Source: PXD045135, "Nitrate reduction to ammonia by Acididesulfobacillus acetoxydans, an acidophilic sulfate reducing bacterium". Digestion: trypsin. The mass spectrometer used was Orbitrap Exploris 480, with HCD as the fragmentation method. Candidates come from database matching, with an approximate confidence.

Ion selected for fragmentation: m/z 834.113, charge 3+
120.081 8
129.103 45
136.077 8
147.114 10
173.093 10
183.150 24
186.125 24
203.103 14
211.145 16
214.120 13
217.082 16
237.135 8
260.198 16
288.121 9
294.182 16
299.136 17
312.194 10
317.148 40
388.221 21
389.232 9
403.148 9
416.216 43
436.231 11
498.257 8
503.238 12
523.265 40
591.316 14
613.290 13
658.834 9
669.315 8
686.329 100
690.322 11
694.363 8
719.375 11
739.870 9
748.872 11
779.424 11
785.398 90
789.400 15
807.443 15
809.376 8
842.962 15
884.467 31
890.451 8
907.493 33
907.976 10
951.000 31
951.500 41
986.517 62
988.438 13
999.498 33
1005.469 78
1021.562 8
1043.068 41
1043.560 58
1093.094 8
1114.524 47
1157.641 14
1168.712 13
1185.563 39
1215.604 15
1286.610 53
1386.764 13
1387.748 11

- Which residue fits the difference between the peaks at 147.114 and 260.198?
  The interval measures 113.084 and matches leucine or isoleucine (L/I), residue mass 113.084.

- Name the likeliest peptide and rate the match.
    TTNVIASEAGGITQHIGAYQVEIK (99%)

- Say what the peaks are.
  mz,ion
129.103,y(1)-H2O
136.077,imm(Y)
147.114,y(1)
203.103,b(2)
260.198,y(2)
288.121,internal ASE
299.136,b(3)-H2O
317.148,b(3)
388.221,a(4)
416.216,b(4)
779.424,y(6)
807.443,y(15) 2+
842.962,y(16) 2+
890.451,y(8)-NH3
907.493,y(8)
951.000,y(18) 2+
951.500,y(18) 2+ 13C
986.517,y(19) 2+
1043.068,y(20) 2+
1043.560,y(20) 2+ 13C
1157.641,y(10)
1386.764,y(12)
Apparently also in the isolation window: TDVKFQNGDPLTADDVVYSFNR, 3+, precursor 834.41. Ions: b(2) 217.082, y(3) 436.231, y(4) 523.265, b(5) 591.316, y(5) 686.329, b(6) 719.375, y(6) 785.398, y(7) 884.467, y(8) 999.498, b(9) 1005.469, y(9) 1114.524, y(10) 1185.563, b(11) 1215.604, y(11) 1286.610